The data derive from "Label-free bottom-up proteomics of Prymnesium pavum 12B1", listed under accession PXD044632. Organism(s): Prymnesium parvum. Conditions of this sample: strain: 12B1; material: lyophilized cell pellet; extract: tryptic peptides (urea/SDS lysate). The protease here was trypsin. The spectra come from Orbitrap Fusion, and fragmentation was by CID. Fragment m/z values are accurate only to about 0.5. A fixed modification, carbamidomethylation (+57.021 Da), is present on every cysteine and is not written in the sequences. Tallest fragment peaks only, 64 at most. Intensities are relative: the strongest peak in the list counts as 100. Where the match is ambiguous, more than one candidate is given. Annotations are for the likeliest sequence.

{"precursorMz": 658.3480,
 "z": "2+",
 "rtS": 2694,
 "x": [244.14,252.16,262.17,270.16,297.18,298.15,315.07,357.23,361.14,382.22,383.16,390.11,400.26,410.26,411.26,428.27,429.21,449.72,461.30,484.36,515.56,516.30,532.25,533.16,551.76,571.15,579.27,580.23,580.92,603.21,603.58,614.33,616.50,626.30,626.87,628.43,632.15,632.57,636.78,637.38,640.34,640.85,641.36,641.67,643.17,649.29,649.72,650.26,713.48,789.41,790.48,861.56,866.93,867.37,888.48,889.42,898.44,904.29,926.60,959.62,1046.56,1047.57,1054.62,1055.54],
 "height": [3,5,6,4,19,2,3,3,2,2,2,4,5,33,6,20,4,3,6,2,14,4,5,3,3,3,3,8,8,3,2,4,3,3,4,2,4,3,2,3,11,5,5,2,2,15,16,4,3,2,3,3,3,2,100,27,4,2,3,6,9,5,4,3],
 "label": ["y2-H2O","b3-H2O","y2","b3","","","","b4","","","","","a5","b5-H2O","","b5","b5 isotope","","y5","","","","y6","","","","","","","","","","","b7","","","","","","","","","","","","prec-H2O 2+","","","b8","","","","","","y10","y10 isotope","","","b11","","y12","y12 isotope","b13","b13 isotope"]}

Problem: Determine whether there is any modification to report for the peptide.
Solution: No, none to report.

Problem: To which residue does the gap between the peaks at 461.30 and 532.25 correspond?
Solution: A gap of 70.95 fits alanine (A), residue mass 71.04.

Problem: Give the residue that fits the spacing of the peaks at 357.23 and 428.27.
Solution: The peaks are 71.04 apart, matching alanine (A) with residue mass 71.04.

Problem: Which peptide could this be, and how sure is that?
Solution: GVISAPTSAAAGASR (almost certain)

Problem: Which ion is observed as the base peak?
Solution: The signal at m/z 888.48 corresponds to y10, namely the last 10 residues (PTSAAAGASR), charge 1+.

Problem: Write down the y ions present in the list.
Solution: y2, y5, y6, y10 and y12.

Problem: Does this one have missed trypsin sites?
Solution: None were missed.